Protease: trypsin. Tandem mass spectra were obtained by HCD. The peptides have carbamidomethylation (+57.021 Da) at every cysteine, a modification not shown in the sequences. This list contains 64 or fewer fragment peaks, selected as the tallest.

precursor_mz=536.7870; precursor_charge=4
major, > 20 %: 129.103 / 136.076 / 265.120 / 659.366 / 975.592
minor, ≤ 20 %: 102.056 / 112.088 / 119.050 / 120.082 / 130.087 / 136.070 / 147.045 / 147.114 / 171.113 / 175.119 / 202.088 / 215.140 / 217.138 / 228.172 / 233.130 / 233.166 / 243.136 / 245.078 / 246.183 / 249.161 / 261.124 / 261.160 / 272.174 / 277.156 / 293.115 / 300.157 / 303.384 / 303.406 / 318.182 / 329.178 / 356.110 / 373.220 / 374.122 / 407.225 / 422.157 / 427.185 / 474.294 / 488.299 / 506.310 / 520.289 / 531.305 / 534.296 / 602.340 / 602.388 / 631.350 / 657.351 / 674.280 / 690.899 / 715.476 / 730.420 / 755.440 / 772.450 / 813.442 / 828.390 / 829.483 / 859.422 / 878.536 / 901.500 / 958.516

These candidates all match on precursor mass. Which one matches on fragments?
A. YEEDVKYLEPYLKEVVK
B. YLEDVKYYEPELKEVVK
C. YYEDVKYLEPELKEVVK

Answer: A
The matched b and y ions number 11 for A, 6 for B and 5 for C.

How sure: confident, 99%
Peak assignments: 102.056 Imm-E, 129.103 y1-H2O, 130.087 y1-NH3, 136.076 Imm-Y, 147.114 y1, 215.140 LE-CO internal, 228.172 y2-H2O, 233.130 PY-CO internal, 243.136 LE internal, 245.078 ED internal, 246.183 y2, 249.161 YL-CO internal, 261.124 PY internal, 265.120 a2, 277.156 YL internal, 293.115 b2, 356.110 EED-H2O internal, 374.122 EED internal, 422.157 b3, 474.294 y4, 488.299 y8 2+, 534.296 KYLE internal, 602.388 y5, 631.350 PYLKE internal, 690.899 y11 2+, 715.476 y6, 730.420 PYLKEV internal, 878.536 y7, 975.592 y8